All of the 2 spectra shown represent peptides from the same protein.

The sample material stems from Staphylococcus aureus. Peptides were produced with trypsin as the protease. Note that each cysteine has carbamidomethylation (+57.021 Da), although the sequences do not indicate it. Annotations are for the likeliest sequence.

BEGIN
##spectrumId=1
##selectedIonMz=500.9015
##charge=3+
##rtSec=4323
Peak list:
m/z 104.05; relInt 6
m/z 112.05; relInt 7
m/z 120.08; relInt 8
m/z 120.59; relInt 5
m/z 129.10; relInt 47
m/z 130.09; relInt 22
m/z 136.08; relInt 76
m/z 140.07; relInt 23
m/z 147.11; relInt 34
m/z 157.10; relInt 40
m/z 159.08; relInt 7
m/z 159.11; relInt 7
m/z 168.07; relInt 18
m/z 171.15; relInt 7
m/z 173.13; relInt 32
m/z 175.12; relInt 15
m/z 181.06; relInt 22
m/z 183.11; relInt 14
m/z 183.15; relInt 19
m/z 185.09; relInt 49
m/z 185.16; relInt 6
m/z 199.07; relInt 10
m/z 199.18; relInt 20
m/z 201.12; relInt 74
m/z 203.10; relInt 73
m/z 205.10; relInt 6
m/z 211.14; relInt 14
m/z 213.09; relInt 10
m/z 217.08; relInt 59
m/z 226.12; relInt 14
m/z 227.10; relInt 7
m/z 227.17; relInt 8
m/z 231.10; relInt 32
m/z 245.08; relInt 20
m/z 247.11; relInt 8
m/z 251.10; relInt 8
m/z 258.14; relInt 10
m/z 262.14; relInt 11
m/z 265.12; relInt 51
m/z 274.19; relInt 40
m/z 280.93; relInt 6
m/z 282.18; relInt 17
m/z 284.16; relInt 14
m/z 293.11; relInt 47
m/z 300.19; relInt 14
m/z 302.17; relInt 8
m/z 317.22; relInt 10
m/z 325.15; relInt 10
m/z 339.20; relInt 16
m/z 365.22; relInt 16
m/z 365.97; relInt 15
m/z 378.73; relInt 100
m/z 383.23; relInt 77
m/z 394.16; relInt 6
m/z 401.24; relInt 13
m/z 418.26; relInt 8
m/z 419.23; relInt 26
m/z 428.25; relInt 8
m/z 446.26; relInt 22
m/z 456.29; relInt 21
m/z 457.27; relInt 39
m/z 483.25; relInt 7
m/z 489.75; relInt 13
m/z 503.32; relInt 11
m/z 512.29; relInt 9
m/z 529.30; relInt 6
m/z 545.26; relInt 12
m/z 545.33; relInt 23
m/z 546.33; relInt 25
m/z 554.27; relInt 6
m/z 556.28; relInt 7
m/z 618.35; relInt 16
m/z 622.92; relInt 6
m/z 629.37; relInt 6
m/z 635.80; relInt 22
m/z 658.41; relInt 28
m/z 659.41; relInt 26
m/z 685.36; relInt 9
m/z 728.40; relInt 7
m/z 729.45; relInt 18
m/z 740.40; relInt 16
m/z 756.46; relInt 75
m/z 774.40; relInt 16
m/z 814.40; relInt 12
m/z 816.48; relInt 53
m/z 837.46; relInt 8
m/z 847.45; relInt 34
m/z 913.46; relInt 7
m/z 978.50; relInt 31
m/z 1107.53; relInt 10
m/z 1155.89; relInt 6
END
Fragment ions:
m/z 147.11: y1 +K
m/z 262.14: y2 +D
m/z 503.32: y4 +LK
m/z 618.35: y5 +D
m/z 847.45: y7 +TQ
m/z 978.50: y8 +M
m/z 489.75: y8++
m/z 1107.53: y9 +E
m/z 554.27: y9++
m/z 635.80: y10++ +Y
m/z 231.10: b2 +TE
m/z 394.16: b3 +Y
m/z 129.10: y1-H2O
m/z 130.09: y1-NH3
m/z 728.40: y6-H2O
m/z 545.26: y9-H2O++
m/z 213.09: b2-H2O
m/z 203.10: a2
m/z 104.05: imm M
m/z 136.08: imm Y
Ranking:
1) TEYEMTQDLKDK - 99%

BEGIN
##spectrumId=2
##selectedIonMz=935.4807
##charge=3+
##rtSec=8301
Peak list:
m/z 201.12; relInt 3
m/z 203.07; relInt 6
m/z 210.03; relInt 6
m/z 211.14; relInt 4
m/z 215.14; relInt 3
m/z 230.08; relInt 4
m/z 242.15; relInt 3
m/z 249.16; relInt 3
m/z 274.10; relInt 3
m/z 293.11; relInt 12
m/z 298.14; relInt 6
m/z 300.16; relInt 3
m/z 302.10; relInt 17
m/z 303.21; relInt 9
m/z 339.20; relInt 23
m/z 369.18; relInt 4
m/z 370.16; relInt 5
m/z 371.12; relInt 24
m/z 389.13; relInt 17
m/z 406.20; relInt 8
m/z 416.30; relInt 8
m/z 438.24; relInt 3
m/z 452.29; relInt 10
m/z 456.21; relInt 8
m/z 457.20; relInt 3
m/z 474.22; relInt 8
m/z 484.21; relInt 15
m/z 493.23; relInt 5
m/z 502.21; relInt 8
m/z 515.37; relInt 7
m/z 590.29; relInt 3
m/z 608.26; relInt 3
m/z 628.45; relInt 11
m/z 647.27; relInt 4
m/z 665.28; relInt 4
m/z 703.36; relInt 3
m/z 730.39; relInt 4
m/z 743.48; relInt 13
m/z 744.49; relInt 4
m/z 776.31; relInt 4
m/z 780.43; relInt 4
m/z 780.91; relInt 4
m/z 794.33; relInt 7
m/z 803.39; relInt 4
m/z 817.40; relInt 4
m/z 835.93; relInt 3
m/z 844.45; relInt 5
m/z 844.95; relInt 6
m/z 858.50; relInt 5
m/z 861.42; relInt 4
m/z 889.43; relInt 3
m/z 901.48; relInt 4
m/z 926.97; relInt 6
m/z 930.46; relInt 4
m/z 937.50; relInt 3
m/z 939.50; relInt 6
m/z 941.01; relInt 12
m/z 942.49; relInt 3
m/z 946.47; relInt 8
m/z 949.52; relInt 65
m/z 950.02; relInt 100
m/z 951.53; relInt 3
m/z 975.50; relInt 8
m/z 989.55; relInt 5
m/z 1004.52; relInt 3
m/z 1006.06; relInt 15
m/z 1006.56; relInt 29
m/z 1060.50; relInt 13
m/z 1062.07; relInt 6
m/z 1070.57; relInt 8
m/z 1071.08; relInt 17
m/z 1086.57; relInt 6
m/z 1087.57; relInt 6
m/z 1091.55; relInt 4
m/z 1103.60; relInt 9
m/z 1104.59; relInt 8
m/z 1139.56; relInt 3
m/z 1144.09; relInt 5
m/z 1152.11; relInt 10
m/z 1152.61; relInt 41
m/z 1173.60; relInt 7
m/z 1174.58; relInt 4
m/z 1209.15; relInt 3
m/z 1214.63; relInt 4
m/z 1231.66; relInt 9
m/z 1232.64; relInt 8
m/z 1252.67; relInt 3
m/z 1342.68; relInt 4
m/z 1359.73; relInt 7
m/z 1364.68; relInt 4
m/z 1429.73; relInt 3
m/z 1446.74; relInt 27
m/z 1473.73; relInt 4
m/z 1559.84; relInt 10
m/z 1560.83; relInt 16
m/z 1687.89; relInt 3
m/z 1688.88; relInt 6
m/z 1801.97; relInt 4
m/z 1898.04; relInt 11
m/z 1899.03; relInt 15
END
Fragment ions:
m/z 303.21: y2 +KR
m/z 416.30: y3 +I
m/z 515.37: y4 +V
m/z 628.45: y5 +I
m/z 743.48: y6 +D
m/z 858.50: y7 +D
m/z 989.55: y8 +M
m/z 1103.60: y9 +N
m/z 1231.66: y10 +Q
m/z 1359.73: y11 +Q
m/z 1446.74: y12 +S
m/z 1559.84: y13 +L
m/z 1687.89: y14 +Q
m/z 844.45: y14++
m/z 1898.04: y16 +PL
m/z 949.52: y16++
m/z 1006.06: y17++ +I
m/z 1070.57: y18++ +E
m/z 1152.11: y19++ +Y
m/z 302.10: b3 +DAD
m/z 389.13: b4 +S
m/z 502.21: b5 +L
m/z 665.28: b6 +Y
m/z 794.33: b7 +E
m/z 1086.57: y9-NH3
m/z 1214.63: y10-NH3
m/z 1342.68: y11-NH3
m/z 1429.73: y12-NH3
m/z 835.93: y14-NH3++
m/z 941.01: y16-NH3++
m/z 1062.07: y18-NH3++
m/z 371.12: b4-H2O
m/z 484.21: b5-H2O
m/z 647.27: b6-H2O
m/z 776.31: b7-H2O
m/z 274.10: a3
m/z 474.22: a5
m/z 201.12: int SL
m/z 203.07: int DS
m/z 211.14: int IP
m/z 242.15: int LQ
m/z 293.11: int YE
m/z 339.20: int PLQ
m/z 406.20: int LYE
m/z 452.29: int IPLQ
m/z 493.23: int SLYE
m/z 844.95: y14++ 13C
m/z 950.02: y16++ 13C
m/z 1006.56: y17++ 13C
m/z 1071.08: y18++ 13C
m/z 1087.57: y9-NH3 13C
m/z 1899.03: y16 13C
Ranking:
1) DADSLYEIPLQLSQQNMDDIVIKR - 99%
Apparently also in the isolation window: GLEYEEKRQEEELLNGGEIGQETR (3+, m/z 936.13): b3 300.16, y5 590.29, y9 946.47, y10 1060.50

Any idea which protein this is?
CTP synthase (pyrG, P65923).

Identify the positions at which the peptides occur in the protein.
TEYEMTQDLKDK (213-224), DADSLYEIPLQLSQQNMDDIVIKR (241-264).

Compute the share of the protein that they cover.
36 of 536 amino acid residues (7%).